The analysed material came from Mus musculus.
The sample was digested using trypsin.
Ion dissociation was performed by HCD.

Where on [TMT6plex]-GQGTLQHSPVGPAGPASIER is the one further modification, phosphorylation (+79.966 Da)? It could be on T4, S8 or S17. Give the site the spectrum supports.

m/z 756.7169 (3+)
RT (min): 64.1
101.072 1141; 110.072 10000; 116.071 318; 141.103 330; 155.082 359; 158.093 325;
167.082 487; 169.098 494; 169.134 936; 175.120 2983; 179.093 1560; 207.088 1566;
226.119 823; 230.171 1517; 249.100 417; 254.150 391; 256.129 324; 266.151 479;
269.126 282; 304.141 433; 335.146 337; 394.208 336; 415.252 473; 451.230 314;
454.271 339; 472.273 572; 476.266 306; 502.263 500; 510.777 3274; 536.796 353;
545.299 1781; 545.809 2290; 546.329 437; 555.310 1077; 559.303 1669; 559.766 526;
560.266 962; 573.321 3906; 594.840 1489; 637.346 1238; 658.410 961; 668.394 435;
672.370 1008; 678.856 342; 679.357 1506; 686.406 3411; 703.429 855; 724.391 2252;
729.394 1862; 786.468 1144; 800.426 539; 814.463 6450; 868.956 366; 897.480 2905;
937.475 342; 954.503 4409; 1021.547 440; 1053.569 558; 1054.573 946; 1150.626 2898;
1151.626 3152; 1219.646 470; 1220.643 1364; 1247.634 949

b4 at 573.321, b5 at 686.406 and b6 at 814.463 can be matched with the modification on S8, but not with it on T4. The observation of y9 at 897.480, y10 at 954.503 and y12 at 1150.626 is consistent with S8 and inconsistent with S17. The modification lies on S8, hence [TMT6plex]-GQGTLQHS[Phospho]PVGPAGPASIER.

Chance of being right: 99%
Identified fragments:
* 110.072 = immonium H
* 814.463 = b6
* 954.503 = y10
* 573.321 = b4
* 686.406 = b5
* 510.777 = b8-98^2+
* 1151.626 = y12 M+1
* 175.120 = y1
* 897.480 = y9
* 1150.626 = y12
* 729.394 = y7
* 559.303 = b9-98^2+
* 230.171 = cleaved tag
* 637.346 = b11-98^2+
* 786.468 = a6
* 101.072 = immonium Q
* 555.310 = b4-18
* 672.370 = y6
* 658.410 = a5
* 226.119 = int. GPA
* 472.273 = b3
* 1053.569 = y11
* 800.426 = y8
* 559.766 = b8^2+
* 169.098 = int. PA
* 415.252 = b2
* 1219.646 = y13-98
* 668.394 = b5-18
* 254.150 = int. PVG
* 155.082 = int. GP
* 937.475 = y10-17
* 678.856 = y14-98^2+
* 394.208 = int. PAGPA
* 141.103 = int. PA-28
* 158.093 = y1-17
* 256.129 = int. PAS
* 476.266 = b7^2+